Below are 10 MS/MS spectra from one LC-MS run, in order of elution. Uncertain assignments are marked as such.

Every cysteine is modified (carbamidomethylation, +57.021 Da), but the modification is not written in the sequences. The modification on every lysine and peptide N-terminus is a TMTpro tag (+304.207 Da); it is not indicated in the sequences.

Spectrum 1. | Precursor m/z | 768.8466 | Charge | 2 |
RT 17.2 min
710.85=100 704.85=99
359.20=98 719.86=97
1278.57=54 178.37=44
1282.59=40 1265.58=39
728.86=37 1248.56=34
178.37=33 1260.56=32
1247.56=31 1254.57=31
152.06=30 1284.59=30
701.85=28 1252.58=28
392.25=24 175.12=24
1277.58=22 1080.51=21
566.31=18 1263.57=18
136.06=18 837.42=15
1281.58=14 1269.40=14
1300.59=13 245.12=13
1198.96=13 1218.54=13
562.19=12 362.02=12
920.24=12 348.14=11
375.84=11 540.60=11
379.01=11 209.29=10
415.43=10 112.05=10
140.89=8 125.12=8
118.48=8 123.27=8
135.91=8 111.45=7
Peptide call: SSSPSSSSS[Phospho]PSR, probability 0.70; SSSPSSSS[Phospho]SPSR, probability 0.10; SSSPSSS[Phospho]SSPSR, probability 0.05; anything else, probability 0.15
The doubt is over which residue is modified.
Protein: Apoptotic chromatin condensation inducer in the nucleus (Acin1, Q9JIX8)
Location: 581-592
Neutral mass: 1535.679 Da
Peak identities (first sequence):
- 175.12: y1
- 245.12: y2-NH3
- 359.20: y3
- 392.25: b1
- 566.31: b3
- 719.86: parent-H3PO4^2
- 837.42: b6
- 1080.51: b9-H3PO4

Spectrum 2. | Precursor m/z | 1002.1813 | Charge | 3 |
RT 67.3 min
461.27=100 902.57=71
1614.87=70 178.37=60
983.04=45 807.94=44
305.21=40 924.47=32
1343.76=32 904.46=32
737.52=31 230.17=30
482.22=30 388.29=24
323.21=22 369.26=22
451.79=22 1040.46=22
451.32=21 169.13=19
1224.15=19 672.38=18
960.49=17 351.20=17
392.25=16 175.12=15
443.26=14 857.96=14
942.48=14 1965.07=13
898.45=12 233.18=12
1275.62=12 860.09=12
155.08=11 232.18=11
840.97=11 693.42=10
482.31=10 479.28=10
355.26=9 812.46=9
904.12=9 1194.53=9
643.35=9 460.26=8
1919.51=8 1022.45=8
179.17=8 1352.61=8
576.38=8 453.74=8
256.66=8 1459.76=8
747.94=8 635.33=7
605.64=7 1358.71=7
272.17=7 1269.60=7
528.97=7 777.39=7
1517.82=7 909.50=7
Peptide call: SS[Phospho]PPATDPGPVPSSPSQEPPTKR, probability 0.75; SSPPAT[Phospho]DPGPVPSSPSQEPPTKR, probability 0.15
The doubt is over which residue is modified.
Protein: UBX domain-containing protein 1 (Ubxn1, Q922Y1)
Location: 187-209
Neutral mass: 3003.522 Da
Peak identities (first sequence):
- 155.08: int. PG
- 175.12: y1
- 305.21: whole tag
- 351.20: int. PGPV
- 392.25: b1
- 451.79: y5^2
- 461.27: b2-H3PO4
- 482.22: int. PPATD
- 672.38: y9^2
- 807.94: y12^2
- 902.57: y5
- 942.48: b7-H3PO4
- 983.04: y16^2
- 1022.45: b7-H2O
- 1040.46: b7
- 1194.53: b9
- 1343.76: y9
- 1517.82: y11
- 1614.87: y12
- 1965.07: y16

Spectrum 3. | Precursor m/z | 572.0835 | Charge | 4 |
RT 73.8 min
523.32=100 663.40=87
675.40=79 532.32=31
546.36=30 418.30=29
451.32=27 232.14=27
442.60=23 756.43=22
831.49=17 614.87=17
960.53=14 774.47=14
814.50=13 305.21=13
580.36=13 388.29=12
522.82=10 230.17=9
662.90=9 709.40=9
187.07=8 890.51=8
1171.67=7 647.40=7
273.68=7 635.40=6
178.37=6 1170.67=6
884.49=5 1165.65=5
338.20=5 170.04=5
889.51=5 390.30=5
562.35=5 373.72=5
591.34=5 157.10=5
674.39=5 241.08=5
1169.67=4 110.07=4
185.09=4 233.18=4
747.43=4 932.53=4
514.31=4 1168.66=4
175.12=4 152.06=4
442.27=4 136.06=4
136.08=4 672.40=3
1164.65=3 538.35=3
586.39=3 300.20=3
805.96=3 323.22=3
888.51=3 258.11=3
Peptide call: IQEVGEPSKEEK, probability 0.99
Protein: Translocation protein SEC62 (Sec62, Q8BU14)
Location: 11-22
Neutral mass: 2284.305 Da
Peak identities:
- 157.10: int. VG
- 185.09: int. PS
- 187.07: int. GE
- 258.11: int. QE
- 305.21: whole tag
- 390.30: a1
- 418.30: b1
- 442.60: y6^3
- 451.32: y1
- 546.36: b2
- 562.35: y2-H2O
- 580.36: y2
- 614.87: y5^2
- 647.40: a3
- 663.40: y6^2
- 675.40: b3
- 709.40: y3
- 747.43: y8-H2O^2
- 756.43: y8^2
- 774.47: b4
- 805.96: y9^2
- 831.49: b5
- 932.53: a6
- 960.53: b6

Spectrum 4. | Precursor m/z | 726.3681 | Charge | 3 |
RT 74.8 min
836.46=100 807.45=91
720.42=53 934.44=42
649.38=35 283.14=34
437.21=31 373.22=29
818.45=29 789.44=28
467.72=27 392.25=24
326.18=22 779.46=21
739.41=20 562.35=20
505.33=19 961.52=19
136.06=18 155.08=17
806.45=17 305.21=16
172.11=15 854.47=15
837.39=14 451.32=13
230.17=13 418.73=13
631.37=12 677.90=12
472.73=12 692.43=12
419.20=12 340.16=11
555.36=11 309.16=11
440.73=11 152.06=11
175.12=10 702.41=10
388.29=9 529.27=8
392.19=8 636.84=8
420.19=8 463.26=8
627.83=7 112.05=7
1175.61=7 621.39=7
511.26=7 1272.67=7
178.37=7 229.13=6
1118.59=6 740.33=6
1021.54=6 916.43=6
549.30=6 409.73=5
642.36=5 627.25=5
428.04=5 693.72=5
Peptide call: SIGSASPGPGQPPLSS[Phospho]PTR, probability 0.85; SIGSASPGPGQPPLS[Phospho]SPTR, probability 0.10
The doubt is over which residue is modified.
Protein: Palmitoyltransferase ZDHHC5 (Zdhhc5, Q8VDZ4)
Location: 679-697
Neutral mass: 2176.082 Da
Peak identities (first sequence):
- 155.08: int. PG
- 175.12: y1
- 283.14: int. PGQ
- 305.21: whole tag
- 309.16: int. PGPG
- 340.16: int. GPGQ
- 373.22: y3
- 392.25: b1
- 418.73: y8-H3PO4^2
- 419.20: y7^2
- 437.21: int. PGPGQ
- 467.72: y8^2
- 505.33: b2
- 529.27: y5-H3PO4
- 562.35: b3
- 621.39: a4
- 627.25: y5
- 631.37: b4-H2O
- 636.84: y13-H3PO4^2
- 642.36: y6-H3PO4
- 649.38: b4
- 692.43: a5
- 702.41: b5-H2O
- 720.42: b5
- 739.41: y7-H3PO4
- 740.33: y6
- 779.46: a6
- 789.44: b6-H2O
- 807.45: b6
- 836.46: y8-H3PO4
- 837.39: y7
- 916.43: y8-H2O
- 934.44: y8
- 961.52: b8
- 1021.54: y10-H3PO4
- 1118.59: y11-H3PO4
- 1175.61: y12-H3PO4
- 1272.67: y13-H3PO4

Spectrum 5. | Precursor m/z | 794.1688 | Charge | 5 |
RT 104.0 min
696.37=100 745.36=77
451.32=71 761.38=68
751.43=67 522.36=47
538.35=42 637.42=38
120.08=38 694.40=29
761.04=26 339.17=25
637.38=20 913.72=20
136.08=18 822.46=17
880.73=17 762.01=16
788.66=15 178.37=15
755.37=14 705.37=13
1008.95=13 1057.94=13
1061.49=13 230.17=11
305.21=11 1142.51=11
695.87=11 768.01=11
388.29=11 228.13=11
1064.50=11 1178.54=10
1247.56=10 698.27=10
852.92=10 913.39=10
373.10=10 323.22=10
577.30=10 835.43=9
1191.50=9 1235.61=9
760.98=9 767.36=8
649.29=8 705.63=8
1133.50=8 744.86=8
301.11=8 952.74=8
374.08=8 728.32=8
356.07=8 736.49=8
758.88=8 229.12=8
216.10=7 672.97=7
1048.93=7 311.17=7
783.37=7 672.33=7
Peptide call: HRSNS[Phospho]FS[Phospho]DEREFSAPSTPTGTLEFAGGDAK, probability 0.40; HRS[Phospho]NS[Phospho]FSDEREFSAPSTPTGTLEFAGGDAK, probability 0.30; HRS[Phospho]NSFS[Phospho]DEREFSAPSTPTGTLEFAGGDAK, probability 0.20
The doubt is over which residue is modified.
Protein: AHNAK nucleoprotein (Ahnak, E9Q616)
Location: 5551-5580
Neutral mass: 3965.808 Da
Peak identities (first sequence):
- 120.08: F immonium
- 301.11: int. AGGD
- 305.21: whole tag
- 451.32: y1
- 522.36: y2
- 637.38: y3
- 649.29: b8-H3PO4^2
- 694.40: y4
- 698.27: b8^2
- 705.63: b14^3
- 751.43: y5
- 822.46: y6
- 1008.95: b14-H3PO4^2
- 1048.93: b14-H2O^2
- 1057.94: b14^2
- 1191.50: b17-H2O^2

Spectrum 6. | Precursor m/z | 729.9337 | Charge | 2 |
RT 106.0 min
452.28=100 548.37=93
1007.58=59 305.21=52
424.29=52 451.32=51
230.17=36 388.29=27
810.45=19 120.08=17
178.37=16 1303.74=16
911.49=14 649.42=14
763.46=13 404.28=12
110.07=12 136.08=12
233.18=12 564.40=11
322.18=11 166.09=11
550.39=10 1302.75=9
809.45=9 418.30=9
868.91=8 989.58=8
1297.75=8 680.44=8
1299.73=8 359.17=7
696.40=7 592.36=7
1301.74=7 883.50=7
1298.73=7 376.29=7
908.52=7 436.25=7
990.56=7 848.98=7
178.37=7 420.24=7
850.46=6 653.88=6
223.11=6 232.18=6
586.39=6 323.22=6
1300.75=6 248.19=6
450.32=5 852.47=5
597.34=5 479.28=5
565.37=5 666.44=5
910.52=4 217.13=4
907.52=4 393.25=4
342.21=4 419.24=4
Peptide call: FPFNTPK, probability 0.99
Protein: Asparagine synthetase [glutamine-hydrolyzing] (Asns, Q61024)
Location: 505-511
Neutral mass: 1457.853 Da
Peak identities:
- 120.08: F immonium
- 305.21: whole tag
- 359.17: int. PFN
- 424.29: a1
- 451.32: y1
- 452.28: b1
- 548.37: y2
- 649.42: y3
- 696.40: b3
- 763.46: y4
- 810.45: b4
- 883.50: a5
- 910.52: y5
- 911.49: b5
- 989.58: y6-H2O
- 990.56: y6-NH3
- 1007.58: y6

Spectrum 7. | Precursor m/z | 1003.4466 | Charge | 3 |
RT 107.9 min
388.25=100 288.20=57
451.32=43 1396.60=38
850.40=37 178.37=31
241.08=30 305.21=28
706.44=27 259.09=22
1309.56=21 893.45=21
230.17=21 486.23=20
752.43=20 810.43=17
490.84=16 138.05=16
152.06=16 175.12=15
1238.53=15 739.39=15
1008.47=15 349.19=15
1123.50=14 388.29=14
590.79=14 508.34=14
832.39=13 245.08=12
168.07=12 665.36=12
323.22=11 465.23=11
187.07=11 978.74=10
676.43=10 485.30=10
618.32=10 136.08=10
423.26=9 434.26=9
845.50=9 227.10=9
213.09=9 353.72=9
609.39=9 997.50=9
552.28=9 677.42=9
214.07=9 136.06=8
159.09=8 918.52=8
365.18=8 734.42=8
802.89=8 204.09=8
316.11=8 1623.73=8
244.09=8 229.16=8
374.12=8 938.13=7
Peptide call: T[Phospho]PPST[Phospho]PPATANLSADDDFQNTDLR, probability 0.60; T[Phospho]PPS[Phospho]TPPATANLSADDDFQNTDLR, probability 0.35
The doubt is over which residue is modified.
Protein: Deoxynucleoside triphosphate triphosphohydrolase SAMHD1 (Samhd1, Q60710)
Location: 52-75
Neutral mass: 3007.318 Da
Peak identities (first sequence):
- 175.12: y1
- 288.20: y2
- 305.21: whole tag
- 365.18: y6-NH3^2
- 485.30: b2-H3PO4
- 486.23: b1
- 552.28: int. PPATAN
- 618.32: y5
- 850.40: b5-H3PO4
- 893.45: y7
- 1008.47: y8
- 1123.50: y9
- 1238.53: y10
- 1309.56: y11
- 1396.60: y12
- 1623.73: y14

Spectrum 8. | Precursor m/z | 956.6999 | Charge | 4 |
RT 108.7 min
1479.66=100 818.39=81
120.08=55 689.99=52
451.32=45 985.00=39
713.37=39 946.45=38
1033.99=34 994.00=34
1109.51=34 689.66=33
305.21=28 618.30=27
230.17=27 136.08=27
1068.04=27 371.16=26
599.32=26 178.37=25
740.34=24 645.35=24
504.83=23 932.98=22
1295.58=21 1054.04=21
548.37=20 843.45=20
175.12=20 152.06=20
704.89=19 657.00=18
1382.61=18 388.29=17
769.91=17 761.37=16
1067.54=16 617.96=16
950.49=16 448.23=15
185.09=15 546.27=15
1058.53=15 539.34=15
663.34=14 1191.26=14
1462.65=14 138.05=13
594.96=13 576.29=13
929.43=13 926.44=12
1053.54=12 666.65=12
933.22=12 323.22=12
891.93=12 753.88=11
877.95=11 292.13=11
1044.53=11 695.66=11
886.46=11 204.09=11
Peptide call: RKDS[Phospho]SEDEFSAGSFLPSGEYQGGQQCLR, probability 0.85; RKDSS[Phospho]EDEFSAGSFLPSGEYQGGQQCLR, probability 0.10
The doubt is over which residue is modified.
Protein: FERM, RhoGEF and pleckstrin domain protein 2 (Farp2, D3Z4C0)
Location: 511-538
Neutral mass: 3822.770 Da
Peak identities (first sequence):
- 120.08: F immonium
- 136.08: Y immonium
- 175.12: y1
- 185.09: int. PS
- 292.13: int. YQ
- 305.21: whole tag
- 371.16: int. PSGE
- 448.23: y3
- 504.83: b3^2
- 539.34: b4-H3PO4^2
- 576.29: y4
- 594.96: b9^3
- 666.65: b12^3
- 695.66: b13^3
- 704.89: b7-H3PO4^2
- 740.34: y13^2
- 753.88: b7^2
- 761.37: y6
- 818.39: y7
- 886.46: b10-H3PO4^2
- 891.93: b9^2
- 926.44: b10-H2O^2
- 929.43: y8-NH3
- 946.45: y8
- 950.49: b12-H3PO4^2
- 994.00: b13-H3PO4^2
- 1033.99: b13-H2O^2
- 1067.54: b14-H3PO4^2
- 1068.04: b14-H3PO4^2 iso1
- 1109.51: y9
- 1295.58: y11
- 1382.61: y12
- 1462.65: y13-NH3
- 1479.66: y13

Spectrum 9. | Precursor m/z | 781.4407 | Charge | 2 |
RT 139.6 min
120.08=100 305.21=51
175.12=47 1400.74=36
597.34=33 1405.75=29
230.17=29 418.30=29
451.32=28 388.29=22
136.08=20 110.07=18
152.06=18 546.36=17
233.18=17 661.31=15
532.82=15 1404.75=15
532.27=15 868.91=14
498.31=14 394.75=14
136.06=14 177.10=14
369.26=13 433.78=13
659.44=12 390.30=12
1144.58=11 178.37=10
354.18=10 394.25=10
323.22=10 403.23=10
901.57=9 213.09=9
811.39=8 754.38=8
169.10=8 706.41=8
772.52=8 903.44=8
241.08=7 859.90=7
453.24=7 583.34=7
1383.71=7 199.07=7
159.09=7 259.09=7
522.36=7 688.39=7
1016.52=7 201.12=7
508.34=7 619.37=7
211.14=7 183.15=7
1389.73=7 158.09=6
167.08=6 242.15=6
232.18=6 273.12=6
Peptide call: IQLLEEELDR, probability 0.99
Protein: Tropomyosin alpha-4 chain (Tpm4, Q6IRU2)
Location: 56-65
Neutral mass: 1560.867 Da
Peak identities:
- 158.09: y1-NH3
- 175.12: y1
- 273.12: y2-NH3
- 305.21: whole tag
- 390.30: a1
- 403.23: y3
- 418.30: b1
- 532.27: y4
- 546.36: b2
- 659.44: b3
- 661.31: y5
- 772.52: b4
- 901.57: b5
- 903.44: y7
- 1016.52: y8
- 1144.58: y9

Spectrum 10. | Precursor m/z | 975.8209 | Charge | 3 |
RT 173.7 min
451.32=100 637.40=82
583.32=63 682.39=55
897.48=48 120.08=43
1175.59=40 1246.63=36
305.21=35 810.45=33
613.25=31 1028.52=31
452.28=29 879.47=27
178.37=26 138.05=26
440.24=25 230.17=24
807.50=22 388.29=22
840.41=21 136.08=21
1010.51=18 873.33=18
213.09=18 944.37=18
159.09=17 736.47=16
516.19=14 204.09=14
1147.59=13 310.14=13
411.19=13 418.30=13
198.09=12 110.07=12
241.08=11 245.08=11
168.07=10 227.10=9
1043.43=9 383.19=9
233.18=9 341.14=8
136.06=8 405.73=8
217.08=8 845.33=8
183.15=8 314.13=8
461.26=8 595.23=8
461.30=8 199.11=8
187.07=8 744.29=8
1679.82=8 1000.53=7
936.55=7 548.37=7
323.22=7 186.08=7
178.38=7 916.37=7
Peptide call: FMVQSMFAPPDTSDMEAVWK, probability 0.99
Protein: Vesicle-associated membrane protein-associated protein B (Vapb, Q9QY76)
Location: 88-107
Neutral mass: 2924.441 Da
Peak identities:
- 120.08: F immonium
- 159.09: W immonium
- 213.09: int. PD
- 217.08: int. DT
- 305.21: whole tag
- 310.14: int. PPD
- 314.13: int. PDT
- 411.19: int. PPDT
- 451.32: y1
- 452.28: b1
- 516.19: int. PDTSD
- 583.32: b2
- 613.25: int. PPDTSD
- 637.40: y2
- 682.39: b3
- 736.47: y3
- 807.50: y4
- 810.45: b4
- 840.41: y12^2
- 879.47: b5-H2O
- 897.48: b5
- 936.55: y5
- 1000.53: a6
- 1010.51: b6-H2O
- 1028.52: b6
- 1147.59: a7
- 1175.59: b7
- 1246.63: b8
- 1679.82: y12

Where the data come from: Sample species: Mus musculus. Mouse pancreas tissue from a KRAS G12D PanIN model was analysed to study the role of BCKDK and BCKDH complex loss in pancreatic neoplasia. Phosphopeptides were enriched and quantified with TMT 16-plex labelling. Protease used: trypsin. Precursors were fragmented using HCD; instrument: Orbitrap Fusion Lumos.